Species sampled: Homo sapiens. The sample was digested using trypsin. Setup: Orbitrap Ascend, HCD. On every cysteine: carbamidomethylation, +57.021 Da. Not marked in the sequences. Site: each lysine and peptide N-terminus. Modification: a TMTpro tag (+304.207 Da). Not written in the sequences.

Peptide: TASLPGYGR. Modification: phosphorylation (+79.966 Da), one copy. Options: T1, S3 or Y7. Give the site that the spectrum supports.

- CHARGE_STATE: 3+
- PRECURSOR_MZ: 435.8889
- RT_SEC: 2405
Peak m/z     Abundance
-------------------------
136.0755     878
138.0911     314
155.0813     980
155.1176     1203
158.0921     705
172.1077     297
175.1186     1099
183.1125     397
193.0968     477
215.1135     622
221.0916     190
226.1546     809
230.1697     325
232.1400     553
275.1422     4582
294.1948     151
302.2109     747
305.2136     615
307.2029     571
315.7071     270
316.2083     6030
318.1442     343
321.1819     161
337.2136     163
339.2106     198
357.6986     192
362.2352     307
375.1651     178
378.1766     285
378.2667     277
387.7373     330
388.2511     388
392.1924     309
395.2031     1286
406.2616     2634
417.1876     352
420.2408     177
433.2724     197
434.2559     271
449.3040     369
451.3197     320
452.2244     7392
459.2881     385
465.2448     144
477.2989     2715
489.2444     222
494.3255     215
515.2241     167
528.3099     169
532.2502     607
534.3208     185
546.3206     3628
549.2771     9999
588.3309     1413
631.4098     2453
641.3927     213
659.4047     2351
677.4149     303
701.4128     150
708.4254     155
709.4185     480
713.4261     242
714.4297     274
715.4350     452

Agreement with b(1)+ at 406.2616 and b(2)+ at 477.2989 is found for S3 but not for T1. Fits S3, not Y7: y(5)++ at 275.1422, y(4)+ at 452.2244 and y(5)+ at 549.2771. Assigned site S3: TAS(ph)LPGYGR.

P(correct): 0.99
Explained peaks:
imm. Y 136.0755
int. PG 155.0813
y(1)-NH3+ 158.0921
y(1)+ 175.1186
int. GY-CO 193.0968
y(2)-NH3+ 215.1135
int. GY 221.0916
y(2)+ 232.1400
y(5)++ 275.1422
cleaved tag 305.2136
int. PGY 318.1442
int. PGYG 375.1651
y(3)-NH3+ 378.1766
a(1)+ 378.2667
y(3)+ 395.2031
b(1)+ 406.2616
a(2)+ 449.3040
y(4)+ 452.2244
b(2)-H2O+ 459.2881
b(2)+ 477.2989
y(5)-NH3+ 532.2502
b(3)-H3PO4+ 546.3206
y(5)+ 549.2771
b(4)-H3PO4+ 659.4047